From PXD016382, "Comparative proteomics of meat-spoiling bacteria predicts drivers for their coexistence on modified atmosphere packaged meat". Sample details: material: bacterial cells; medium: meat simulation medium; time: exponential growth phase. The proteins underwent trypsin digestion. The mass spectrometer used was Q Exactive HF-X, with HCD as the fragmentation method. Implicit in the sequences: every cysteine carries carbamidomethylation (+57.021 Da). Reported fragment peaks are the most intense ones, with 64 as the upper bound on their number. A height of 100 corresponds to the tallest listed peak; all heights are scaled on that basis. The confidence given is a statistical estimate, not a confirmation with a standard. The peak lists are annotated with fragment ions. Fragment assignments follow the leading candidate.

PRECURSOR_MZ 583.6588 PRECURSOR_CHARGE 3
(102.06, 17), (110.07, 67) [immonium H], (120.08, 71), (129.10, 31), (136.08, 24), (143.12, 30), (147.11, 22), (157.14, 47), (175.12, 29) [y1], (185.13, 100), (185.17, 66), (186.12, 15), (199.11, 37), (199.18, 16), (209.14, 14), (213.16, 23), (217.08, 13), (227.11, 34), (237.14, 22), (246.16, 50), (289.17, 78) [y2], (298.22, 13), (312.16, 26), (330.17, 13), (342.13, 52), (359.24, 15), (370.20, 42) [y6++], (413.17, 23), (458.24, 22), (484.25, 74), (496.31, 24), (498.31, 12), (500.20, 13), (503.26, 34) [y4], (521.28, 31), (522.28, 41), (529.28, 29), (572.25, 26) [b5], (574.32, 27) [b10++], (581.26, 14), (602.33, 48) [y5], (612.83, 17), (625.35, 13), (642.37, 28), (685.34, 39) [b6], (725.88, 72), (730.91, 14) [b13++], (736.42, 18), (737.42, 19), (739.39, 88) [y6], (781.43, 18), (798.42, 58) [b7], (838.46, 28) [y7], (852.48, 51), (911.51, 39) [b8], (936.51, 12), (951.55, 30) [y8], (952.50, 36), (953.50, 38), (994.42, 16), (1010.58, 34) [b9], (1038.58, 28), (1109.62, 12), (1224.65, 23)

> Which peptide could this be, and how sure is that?
RNDADLLIVHVVDNR
Match confidence: very strong, 99%
Next best: none
Likely co-fragmented peptide: LAIPEDASVLNEHLAR (3+), giving b2 185.13, y2 246.16, b3 298.22, y3 359.24, y4 496.31, y5 625.35, y7 852.48, y9 1038.58, y10 1109.62, y11 1224.65